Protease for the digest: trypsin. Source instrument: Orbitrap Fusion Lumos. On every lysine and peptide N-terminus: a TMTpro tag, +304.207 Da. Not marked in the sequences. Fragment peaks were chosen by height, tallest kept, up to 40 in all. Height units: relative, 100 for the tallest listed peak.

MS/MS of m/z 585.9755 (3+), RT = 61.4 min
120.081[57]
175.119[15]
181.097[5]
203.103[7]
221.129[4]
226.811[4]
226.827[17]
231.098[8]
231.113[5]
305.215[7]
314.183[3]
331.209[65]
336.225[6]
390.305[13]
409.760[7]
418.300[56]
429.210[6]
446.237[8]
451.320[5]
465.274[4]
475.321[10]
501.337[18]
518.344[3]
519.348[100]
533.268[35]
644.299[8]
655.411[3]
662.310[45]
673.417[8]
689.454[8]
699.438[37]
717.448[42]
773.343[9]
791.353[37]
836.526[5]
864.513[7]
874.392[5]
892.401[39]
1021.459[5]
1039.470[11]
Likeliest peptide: ITPTFTEESDGVR - confident
Elemental formula: C70[13C]7H123N17[15N]2O27
Calculated mass: 1754.9011 Da
Precursor mass error: +2.0 ppm
Intensity explained: 89%
Backbone bonds with an ion: 10 of 12
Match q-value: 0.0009
Order not shown by the fragments: P3-T4, G11-V12
Fragment ions:
Imm-F 120.081
y1 175.119
TE-CO internal 203.103
TE internal 231.098
whole tag 305.215
y3-NH3 314.183
y3 331.209
a1 390.305
b1 418.300
y4-NH3 429.210
y4 446.237
b2-H2O 501.337
b2 519.348
y5 533.268
y6-H2O 644.299
y6 662.310
a4 689.454
b4-H2O 699.438
b4 717.448
y7-H2O 773.343
y7 791.353
a5 836.526
b5 864.513
y8-H2O 874.392
y8 892.401
y9-H2O 1021.459
y9 1039.470